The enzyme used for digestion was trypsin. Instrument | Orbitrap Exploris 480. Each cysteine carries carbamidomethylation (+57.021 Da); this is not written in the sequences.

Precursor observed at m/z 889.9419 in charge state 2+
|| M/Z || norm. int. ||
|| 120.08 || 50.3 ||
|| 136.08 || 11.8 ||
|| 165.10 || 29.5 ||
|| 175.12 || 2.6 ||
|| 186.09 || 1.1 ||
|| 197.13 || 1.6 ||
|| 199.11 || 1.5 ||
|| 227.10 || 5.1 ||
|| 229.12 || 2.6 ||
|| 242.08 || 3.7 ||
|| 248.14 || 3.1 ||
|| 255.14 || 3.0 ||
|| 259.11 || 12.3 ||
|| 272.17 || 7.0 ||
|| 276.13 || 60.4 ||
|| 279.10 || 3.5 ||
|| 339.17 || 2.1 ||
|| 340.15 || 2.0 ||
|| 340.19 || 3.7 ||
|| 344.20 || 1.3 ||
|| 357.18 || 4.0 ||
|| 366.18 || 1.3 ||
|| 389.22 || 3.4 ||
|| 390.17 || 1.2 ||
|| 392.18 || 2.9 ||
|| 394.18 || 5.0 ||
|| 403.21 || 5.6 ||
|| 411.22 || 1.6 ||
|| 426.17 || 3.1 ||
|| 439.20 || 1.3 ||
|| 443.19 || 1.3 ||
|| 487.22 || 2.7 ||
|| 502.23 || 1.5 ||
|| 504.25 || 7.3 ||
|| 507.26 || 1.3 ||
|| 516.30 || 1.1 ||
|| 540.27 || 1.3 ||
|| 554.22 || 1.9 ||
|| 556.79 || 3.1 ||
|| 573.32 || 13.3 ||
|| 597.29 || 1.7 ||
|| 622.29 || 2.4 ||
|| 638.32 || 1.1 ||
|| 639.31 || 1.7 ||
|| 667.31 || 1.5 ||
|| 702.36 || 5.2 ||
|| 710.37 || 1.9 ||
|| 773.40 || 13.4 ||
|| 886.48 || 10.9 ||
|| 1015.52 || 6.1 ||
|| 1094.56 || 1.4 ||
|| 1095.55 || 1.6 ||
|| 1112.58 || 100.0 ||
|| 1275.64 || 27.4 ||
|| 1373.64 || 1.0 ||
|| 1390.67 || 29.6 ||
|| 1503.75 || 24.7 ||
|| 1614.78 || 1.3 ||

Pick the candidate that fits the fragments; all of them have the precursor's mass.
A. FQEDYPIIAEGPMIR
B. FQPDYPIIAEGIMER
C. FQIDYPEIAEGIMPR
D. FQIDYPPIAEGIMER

C, namely FQIDYPEIAEGIMPR.

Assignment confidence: 99%
Labelled peaks:
175.12,y(1)
272.17,y(2)
403.21,y(3)
516.30,y(4)
573.32,y(5)
702.36,y(6)
773.40,y(7)
886.48,y(8)
1015.52,y(9)
1112.58,y(10)
556.79,y(10)++
1275.64,y(11)
638.32,y(11)++
1390.67,y(12)
1503.75,y(13)
276.13,b(2)
389.22,b(3)
504.25,b(4)
667.31,b(5)
255.14,y(2)-NH3
1094.56,y(10)-H2O
1095.55,y(10)-NH3
1373.64,y(12)-NH3
1614.78,y(14)-NH3
259.11,b(2)-NH3
487.22,b(4)-NH3
248.14,a(2)
639.31,a(5)
199.11,internal-PE-CO
227.10,internal-PE
229.12,internal-ID
279.10,internal-DY
340.19,internal-PEI
357.18,internal-QID
390.17,internal-YPE
392.18,internal-IDY
411.22,internal-PEIA
540.27,internal-PEIAE
597.29,internal-PEIAEG
120.08,imm F
136.08,imm Y